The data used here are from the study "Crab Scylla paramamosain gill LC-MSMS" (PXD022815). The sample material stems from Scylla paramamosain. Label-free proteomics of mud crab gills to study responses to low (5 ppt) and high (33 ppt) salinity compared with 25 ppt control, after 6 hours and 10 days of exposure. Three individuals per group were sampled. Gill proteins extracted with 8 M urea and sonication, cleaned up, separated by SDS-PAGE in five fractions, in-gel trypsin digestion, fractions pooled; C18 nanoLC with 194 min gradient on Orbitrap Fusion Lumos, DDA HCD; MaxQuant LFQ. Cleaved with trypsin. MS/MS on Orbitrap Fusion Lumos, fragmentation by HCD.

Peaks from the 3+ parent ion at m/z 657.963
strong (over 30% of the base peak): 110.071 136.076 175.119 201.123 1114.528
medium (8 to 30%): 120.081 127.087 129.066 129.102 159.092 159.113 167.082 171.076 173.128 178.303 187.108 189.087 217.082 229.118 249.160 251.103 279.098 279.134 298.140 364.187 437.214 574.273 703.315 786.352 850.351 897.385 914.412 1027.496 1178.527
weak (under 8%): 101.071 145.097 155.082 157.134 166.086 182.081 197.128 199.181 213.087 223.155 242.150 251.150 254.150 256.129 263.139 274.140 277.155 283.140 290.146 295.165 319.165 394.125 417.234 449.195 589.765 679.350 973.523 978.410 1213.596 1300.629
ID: TDYDLSVSLQM[+15.9949]EHFDR (confidence 0.99)
Modifications: oxidation on M11
Chemical formula: C84H126N22O31S
Theoretical neutral mass: 1970.8680 Da
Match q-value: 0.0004
Protein match: VWFD domain-containing protein (O3P69_005901, A0AAW0U7J7)
Measured neutral mass: 1970.867 Da
Residues the ladder does not order: T1-D2, Y3-V7, S8-L9
Fragment matches: y1 +R at 175.119; y2 +D at 290.146; y3 +F at 437.214; y4 +H at 574.273; y5 +E at 703.315; y6 +M[+15.9949] at 850.351; y7 +Q at 978.410; y9 +SL at 1178.527; y9^2 at 589.765; b2 +TD at 217.082; y6-64 at 786.352; y7-64 at 914.412; y8-64 at 1027.496; y9-64 at 1114.528; y10-64 at 1213.596; y11-64 at 1300.629; a2 at 189.087; internal-SVS-18 at 256.129; internal-SVS at 274.140; internal-DYD at 394.125; Imm-Q at 101.071; Imm-H at 110.071; Imm-F at 120.081; Imm-Y at 136.076